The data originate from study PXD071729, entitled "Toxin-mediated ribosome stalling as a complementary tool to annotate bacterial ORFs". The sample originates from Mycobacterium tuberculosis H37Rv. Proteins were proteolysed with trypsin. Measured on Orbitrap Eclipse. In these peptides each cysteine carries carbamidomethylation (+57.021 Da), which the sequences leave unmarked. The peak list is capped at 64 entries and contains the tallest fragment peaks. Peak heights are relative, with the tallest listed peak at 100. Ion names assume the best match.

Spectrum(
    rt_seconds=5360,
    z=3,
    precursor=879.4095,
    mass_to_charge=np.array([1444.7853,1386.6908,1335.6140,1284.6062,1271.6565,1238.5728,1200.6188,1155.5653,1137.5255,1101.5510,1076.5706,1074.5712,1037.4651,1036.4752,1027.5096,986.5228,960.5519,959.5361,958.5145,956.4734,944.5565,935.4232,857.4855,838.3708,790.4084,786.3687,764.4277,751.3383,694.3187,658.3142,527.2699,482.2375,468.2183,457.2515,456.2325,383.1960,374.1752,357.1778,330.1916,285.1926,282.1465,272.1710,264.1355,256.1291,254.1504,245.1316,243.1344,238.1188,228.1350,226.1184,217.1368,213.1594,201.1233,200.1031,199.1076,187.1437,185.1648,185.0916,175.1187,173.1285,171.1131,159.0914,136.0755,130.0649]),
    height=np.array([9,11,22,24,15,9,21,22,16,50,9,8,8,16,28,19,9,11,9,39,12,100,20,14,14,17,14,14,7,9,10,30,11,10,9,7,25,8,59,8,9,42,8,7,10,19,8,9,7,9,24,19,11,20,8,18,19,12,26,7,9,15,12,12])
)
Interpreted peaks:
ion	m/z
y(1) +R	175.1187
y(4) +SYG	482.2375
y(6) +PD	694.3187
y(7) +G	751.3383
y(8) +S	838.3708
y(9) +P	935.4232
y(9)^2	468.2183
y(10) +T	1036.4752
y(11) +T	1137.5255
y(12) +T	1238.5728
y(13) +P	1335.6140
b(2) +VL	213.1594
a(2)	185.1648
imm(Y)	136.0755
imm(W)	159.0914
Leading candidate: VLASLSDDEWNAPTTTPSGPDSYGR
Probability: 90%
Mods: none
Elemental formula: C113H170N30O43
Monoisotopic mass: 2635.2038 Da
Intensity explained: 30%
Bond coverage: 11 of 24
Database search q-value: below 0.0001
Order not fixed by the main ion series: V1-L2, A3-A12, P20-D21, S22-G24